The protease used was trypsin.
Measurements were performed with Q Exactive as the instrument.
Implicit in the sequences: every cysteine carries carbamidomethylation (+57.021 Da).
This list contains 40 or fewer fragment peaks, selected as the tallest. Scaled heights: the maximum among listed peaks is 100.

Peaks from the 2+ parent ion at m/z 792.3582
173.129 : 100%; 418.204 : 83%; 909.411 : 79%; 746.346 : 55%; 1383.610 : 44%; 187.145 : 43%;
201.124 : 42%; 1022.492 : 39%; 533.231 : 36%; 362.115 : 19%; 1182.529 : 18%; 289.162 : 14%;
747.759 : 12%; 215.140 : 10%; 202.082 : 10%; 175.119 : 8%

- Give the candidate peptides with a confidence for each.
  TVNSCLYNVDGGER, probability 99%

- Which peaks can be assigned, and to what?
  173.129 a2 | 175.119 y1 | 201.124 b2 | 202.082 int(NS) | 362.115 int(NSC) | 418.204 y4 | 533.231 y5 | 746.346 y7 | 909.411 y8 | 1022.492 y9 | 1182.529 y10 | 1383.610 y12

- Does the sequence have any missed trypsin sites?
  Zero missed sites.

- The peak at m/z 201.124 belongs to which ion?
  m/z: 201.124 | Ion: b2 | Description: the first 2 residues (TV), charge 1+

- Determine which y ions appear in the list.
  y1, y4, y5, y7, y8, y9, y10 and y12.

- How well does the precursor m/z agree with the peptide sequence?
  A theoretical m/z of 792.3596 puts the error at -1.7 ppm.